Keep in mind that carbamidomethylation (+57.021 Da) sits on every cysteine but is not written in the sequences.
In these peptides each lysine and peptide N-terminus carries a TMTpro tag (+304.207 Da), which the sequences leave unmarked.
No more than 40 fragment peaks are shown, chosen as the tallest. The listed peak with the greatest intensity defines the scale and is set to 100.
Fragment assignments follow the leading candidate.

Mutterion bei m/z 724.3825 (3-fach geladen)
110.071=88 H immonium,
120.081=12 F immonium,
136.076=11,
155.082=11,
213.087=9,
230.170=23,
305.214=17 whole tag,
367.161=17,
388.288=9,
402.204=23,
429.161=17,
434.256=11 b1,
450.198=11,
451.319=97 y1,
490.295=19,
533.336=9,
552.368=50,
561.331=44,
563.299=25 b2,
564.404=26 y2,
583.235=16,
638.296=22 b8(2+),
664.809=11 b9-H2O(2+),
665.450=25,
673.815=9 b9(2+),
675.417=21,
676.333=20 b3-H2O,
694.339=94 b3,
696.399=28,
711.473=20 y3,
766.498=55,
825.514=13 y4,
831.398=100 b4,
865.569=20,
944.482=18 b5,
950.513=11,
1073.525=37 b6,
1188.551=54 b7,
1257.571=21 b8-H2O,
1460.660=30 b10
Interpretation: EEMHLEDSANFIK (confidence 0.99)
Cleavages seen: 12 of 12 | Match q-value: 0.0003 | Observed mass: 2170.126 Da | Residues the ladder does not order: none

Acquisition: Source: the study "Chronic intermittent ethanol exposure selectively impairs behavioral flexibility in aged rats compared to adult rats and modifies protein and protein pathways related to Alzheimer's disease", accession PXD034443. The sample is from Rattus norvegicus. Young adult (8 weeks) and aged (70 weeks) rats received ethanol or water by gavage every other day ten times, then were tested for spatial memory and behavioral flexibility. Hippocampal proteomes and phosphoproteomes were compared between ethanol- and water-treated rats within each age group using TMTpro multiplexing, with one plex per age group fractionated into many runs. The sample: material: hippocampus; time: young adult (8 weeks old at start); extract: phosphopeptide enrichment; tmt mix: ethanol gavage and water gavage rats; fraction: 3. The peptides result from digestion with trypsin. Instrument of acquisition: Q Exactive HF.